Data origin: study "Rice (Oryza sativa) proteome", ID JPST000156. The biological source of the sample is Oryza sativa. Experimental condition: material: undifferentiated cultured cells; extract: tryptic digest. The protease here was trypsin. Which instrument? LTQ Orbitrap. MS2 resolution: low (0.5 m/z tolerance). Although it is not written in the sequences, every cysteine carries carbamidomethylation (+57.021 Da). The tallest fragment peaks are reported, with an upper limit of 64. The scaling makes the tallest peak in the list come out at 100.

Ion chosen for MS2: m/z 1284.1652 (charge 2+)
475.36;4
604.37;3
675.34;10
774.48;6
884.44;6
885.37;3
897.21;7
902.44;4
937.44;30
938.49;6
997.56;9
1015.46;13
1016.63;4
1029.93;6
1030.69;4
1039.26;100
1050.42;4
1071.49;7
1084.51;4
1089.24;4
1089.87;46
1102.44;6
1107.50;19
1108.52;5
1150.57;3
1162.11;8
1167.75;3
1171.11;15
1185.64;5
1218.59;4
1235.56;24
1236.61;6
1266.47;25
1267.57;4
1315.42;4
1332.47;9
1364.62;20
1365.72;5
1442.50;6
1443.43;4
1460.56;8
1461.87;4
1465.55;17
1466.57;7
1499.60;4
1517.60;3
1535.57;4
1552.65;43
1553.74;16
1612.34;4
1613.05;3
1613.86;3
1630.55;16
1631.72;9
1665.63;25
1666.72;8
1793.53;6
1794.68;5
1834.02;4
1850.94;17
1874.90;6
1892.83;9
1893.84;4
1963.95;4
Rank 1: ILYTPEGQLSTEQGIYVAEAVASK
Probability: 99%
Other possibilities: n/a
Modifications: none
Chemical formula: C115H183N27O39
Error: -0.3 ppm
Cleavages seen: 15 of 23
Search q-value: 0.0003
Residues whose order the peaks leave open: P5-E6, G7-Q8, Y16-V17, A20-K24
Peak labels: 1039.26 -> y20++; 1089.87 -> y21++; 1552.65 -> y15; 937.44 -> y9; 1665.63 -> y16; 1235.56 -> y12; 1364.62 -> y13; 1107.50 -> y11; 1465.55 -> y14; 1850.94 -> y18; 1630.55 -> b15; 1553.74 -> y15 M+1; 1171.11 -> y22++; 1015.46 -> b9; 675.34 -> y7; 1332.47 -> b12; 1892.83 -> b17; 1631.72 -> b15 M+1; 997.56 -> b9-H2O; 1666.72 -> y16 M+1; 1460.56 -> b13; 1466.57 -> y14 M+1; 884.44 -> b8-H2O; 938.49 -> y9 M+1; 1874.90 -> b17-H2O; 1236.61 -> y12 M+1; 1442.50 -> b13-H2O; 1102.44 -> b10; 1185.64 -> b11-H2O; 1365.72 -> y13 M+1; 1108.52 -> y11 M+1; 902.44 -> b8; 1893.84 -> b17 M+1; 1499.60 -> b14-H2O; 1050.42 -> y10; 1084.51 -> b10-H2O; 475.36 -> y5; 1315.42 -> b12-NH3; 1535.57 -> y15-NH3; 1963.95 -> b18; 1016.63 -> b9 M+1; 1443.43 -> b13-H2O M+1; 604.37 -> y6; 1517.60 -> b14